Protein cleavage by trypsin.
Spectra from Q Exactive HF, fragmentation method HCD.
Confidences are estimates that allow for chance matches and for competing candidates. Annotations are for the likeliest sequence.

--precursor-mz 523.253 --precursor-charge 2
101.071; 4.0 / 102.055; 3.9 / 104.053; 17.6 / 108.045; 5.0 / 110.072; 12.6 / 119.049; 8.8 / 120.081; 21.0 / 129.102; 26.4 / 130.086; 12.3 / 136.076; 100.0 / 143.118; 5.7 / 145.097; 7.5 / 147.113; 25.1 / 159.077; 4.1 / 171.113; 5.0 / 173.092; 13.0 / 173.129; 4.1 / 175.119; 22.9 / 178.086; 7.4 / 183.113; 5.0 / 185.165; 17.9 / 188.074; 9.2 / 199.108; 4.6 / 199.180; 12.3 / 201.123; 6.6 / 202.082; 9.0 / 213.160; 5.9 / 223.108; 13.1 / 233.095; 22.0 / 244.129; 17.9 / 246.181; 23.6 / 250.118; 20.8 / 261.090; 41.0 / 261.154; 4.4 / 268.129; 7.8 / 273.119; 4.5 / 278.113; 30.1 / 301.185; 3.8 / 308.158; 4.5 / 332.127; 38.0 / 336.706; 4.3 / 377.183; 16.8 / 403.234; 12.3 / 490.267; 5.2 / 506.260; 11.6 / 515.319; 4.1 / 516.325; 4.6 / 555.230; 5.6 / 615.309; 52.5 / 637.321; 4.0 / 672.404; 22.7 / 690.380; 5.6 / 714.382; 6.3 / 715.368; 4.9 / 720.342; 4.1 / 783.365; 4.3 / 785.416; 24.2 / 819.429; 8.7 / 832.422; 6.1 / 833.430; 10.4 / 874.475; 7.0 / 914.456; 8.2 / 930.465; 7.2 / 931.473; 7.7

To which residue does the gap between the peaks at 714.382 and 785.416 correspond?
The separation is 71.034, consistent with alanine (A) at residue mass 71.037.

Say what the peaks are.
m/z 175.119: y1
m/z 403.234: y3
m/z 615.309: y5
m/z 308.158: y5^2
m/z 714.382: y6
m/z 785.416: y7
m/z 914.456: y8
m/z 261.090: b2
m/z 332.127: b3
m/z 233.095: a2
m/z 102.055: immonium E
m/z 104.053: immonium M

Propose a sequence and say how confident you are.
MEAVPDVER [0.99]

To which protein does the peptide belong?
(E3-independent) E2 ubiquitin-conjugating enzyme (UBE2O, Q9C0C9), residues 879 to 887.